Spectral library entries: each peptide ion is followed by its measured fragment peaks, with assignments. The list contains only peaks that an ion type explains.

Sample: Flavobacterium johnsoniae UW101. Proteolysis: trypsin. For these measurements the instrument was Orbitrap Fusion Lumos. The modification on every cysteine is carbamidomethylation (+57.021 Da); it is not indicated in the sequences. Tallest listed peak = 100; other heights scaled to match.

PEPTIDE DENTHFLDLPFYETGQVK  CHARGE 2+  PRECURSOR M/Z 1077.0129
#1 186.087 : 15 <int(GQ)>
#2 216.097 : 8 <int(NT)>
#3 217.133 : 12 <int(PF-CO)>
#4 245.077 : 14 <b2>
#5 245.128 : 14 <int(PF)>
#6 246.181 : 23 <y2>
#7 257.140 : 17 <int(HF-CO)>
#8 285.135 : 10 <int(HF)>
#9 287.136 : 22 <int(TGQ)>
#10 357.213 : 10 <y3-NH3>
#11 408.191 : 12 <int(PFY)>
#12 431.262 : 28 <y4>
#13 460.169 : 18 <b4>
#14 513.246 : 13 <int(HFLD)>
#15 532.309 : 61 <y5>
#16 537.232 : 16 <int(PFYE)>
#17 569.232 : 59 <a5>
#18 579.217 : 22 <b5-H2O>
#19 597.227 : 74 <b5>
#20 661.354 : 21 <y6>
#21 716.299 : 25 <a6>
#22 726.282 : 12 <b6-H2O>
#23 744.295 : 70 <b6>
#24 824.415 : 24 <y7>
#25 857.379 : 40 <b7>
#26 972.405 : 70 <b8>
#27 1067.475 : 11 <b9-H2O>
#28 1068.535 : 100 <y9>
#29 1085.490 : 76 <b9>
#30 1181.620 : 48 <y10>
#31 1296.643 : 29 <y11>
#32 1329.619 : 18 <b11>
#33 1330.614 : 21 <b11 13C>
#34 1409.729 : 56 <y12>
#35 1539.780 : 11 <y13-NH3>
#36 1556.799 : 55 <y13>
#37 1693.852 : 13 <y14>
How sure: very high, 99%